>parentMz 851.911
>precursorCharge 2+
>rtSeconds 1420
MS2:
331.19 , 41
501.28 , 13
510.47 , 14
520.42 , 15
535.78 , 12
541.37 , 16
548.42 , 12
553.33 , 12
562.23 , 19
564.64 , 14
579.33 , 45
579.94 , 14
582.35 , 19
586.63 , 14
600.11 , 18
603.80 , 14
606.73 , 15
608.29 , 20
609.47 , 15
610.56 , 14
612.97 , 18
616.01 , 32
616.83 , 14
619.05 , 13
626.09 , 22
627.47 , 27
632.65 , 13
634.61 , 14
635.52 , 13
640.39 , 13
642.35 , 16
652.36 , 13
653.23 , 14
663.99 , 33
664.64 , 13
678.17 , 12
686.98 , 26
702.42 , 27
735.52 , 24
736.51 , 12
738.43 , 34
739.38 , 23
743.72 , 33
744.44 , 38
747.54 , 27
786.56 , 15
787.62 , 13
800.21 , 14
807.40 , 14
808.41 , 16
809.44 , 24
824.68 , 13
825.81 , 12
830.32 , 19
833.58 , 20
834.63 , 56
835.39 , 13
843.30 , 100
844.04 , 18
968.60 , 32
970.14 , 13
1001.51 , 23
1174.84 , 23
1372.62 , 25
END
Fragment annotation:
- 331.19: y3
- 735.52: y7
- 1001.51: y9
- 501.28: y9^2+
- 579.33: y10^2+
- 743.72: y13^2+
- 808.41: y14^2+
- 702.42: b6
- 968.60: b8
- 1372.62: b12
- 843.30: parent-18^2+
- 736.51: y7 13C
Top candidate: SETVERHEFGAEVGR
How sure: near certain, 98%
Molecular formula: C71H111N23O26
Monoisotopic mass: 1701.8071 Da
Intensity explained: 29%
Bonds covered: 6 of 14
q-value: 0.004
Protein: Chaperone protein HtpG (htpG, A9W1H7)
Protein positions: 2-16
Protein's organism: Methylorubrum extorquens

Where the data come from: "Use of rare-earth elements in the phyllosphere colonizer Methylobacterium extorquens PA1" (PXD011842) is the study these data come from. organism=Methylorubrum extorquens PA1. Recorded for this sample: strain: PA1; material: bacterial cells. Proteolysis: trypsin. Measured on Orbitrap Fusion (HCD). Fragment m/z values are accurate only to about 0.5.